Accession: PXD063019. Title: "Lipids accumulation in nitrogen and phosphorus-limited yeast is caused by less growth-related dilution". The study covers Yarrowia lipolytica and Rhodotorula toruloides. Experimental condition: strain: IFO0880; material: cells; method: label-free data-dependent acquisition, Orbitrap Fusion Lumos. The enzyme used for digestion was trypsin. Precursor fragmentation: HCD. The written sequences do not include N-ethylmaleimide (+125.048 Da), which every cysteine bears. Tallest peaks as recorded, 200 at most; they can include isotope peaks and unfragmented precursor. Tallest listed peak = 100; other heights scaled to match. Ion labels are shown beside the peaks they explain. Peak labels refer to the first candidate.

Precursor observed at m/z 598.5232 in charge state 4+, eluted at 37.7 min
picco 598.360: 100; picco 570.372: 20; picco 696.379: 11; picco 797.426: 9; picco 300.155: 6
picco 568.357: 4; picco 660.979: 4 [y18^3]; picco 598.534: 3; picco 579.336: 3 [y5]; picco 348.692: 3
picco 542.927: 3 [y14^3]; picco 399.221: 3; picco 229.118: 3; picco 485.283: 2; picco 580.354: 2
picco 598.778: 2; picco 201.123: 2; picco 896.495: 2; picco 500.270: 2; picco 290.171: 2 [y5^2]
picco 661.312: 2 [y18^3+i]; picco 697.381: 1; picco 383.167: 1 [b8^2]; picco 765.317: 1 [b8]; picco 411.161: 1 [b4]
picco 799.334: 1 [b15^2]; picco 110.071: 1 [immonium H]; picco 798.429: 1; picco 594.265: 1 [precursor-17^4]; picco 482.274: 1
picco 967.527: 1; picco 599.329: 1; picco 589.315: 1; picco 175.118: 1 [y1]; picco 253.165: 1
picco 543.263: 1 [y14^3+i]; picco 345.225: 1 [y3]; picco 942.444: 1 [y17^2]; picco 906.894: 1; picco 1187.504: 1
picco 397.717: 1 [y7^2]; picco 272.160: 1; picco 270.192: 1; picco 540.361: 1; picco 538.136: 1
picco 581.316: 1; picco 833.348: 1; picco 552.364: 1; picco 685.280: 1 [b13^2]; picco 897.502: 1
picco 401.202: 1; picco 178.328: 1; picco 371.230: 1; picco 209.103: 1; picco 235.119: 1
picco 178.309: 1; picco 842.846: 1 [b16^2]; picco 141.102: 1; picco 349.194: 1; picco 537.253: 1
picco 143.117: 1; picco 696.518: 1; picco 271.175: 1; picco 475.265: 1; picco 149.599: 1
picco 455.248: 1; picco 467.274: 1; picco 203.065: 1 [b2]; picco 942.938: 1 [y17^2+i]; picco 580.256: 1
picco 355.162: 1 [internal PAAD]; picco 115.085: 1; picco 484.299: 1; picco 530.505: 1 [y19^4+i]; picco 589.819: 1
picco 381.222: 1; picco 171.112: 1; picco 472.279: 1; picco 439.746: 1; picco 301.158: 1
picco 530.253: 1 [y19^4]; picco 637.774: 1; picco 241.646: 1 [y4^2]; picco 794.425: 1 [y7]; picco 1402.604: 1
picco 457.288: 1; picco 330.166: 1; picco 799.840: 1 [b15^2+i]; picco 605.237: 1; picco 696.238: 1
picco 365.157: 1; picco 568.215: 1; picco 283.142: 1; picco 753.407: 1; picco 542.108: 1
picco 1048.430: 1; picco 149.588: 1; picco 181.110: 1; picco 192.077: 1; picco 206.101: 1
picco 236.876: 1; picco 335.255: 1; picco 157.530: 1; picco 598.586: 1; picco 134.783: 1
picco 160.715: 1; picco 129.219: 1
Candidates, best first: {"SDAHPAADMRDDSLDSQPHVAR": "very strong, 99%"}
Modified residues: none; Molecular formula: C96H151N33O37S; Calculated mass: 2390.0669 Da; Matched intensity: 11%; Backbone bonds with an ion: 12 of 21; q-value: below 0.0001; From protein: BY PROTMAP: gi|342319280|gb|EGU11229.1| Serine/arginine repetitive matrix protein 2 [Rhodotorula glutinis ATCC 204091] (FGENESH: predicted gene_1.830, A0A0K3C5K5); Location: 165-186; Organism: Rhodotorula toruloides; Termini: one end was not made by the enzyme; Order not fixed by the main ion series: S1-D2, A6-D8, M9-S13, L14-D15, V20-A21